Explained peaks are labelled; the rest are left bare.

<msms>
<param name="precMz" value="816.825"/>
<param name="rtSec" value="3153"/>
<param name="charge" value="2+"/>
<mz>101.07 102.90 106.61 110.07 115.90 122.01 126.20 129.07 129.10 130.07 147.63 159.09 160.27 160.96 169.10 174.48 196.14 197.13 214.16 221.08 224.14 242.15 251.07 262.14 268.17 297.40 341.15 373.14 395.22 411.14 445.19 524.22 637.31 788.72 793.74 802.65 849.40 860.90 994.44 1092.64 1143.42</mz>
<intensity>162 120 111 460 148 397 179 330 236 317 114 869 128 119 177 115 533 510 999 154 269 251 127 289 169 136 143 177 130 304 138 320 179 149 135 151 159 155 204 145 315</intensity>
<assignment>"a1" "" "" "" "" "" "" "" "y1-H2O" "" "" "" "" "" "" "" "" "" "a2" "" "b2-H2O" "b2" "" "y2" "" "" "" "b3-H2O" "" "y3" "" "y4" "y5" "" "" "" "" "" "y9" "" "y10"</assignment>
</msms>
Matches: {"QIC[Methylthio]VC[Methylthio]DNGAILC[Methylthio]DK": "very strong"}
PTMs: methylthio (MMTS) blocking on C3, methylthio (MMTS) blocking on C5 and methylthio (MMTS) blocking on C12; Calculated mass: 1631.6308 Da; Matched intensity: 36%; Cleavages seen: 7 of 13; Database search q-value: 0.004; Organism: Mus musculus; Measured neutral mass: 1631.635 Da; Specificity: one end was not made by the enzyme; Order not shown by the fragments: Q1-I2, C3-V4, D6-A9, D13-K14

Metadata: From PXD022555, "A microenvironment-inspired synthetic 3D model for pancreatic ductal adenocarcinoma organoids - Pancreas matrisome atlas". This one is from Mus musculus. Conditions of this sample: strain: C57BL/6; material: pancreas; health: normal; extract: extracellular matrix proteins. Proteins were subjected to digestion with trypsin. Instrument for these spectra: Q Exactive HF-X.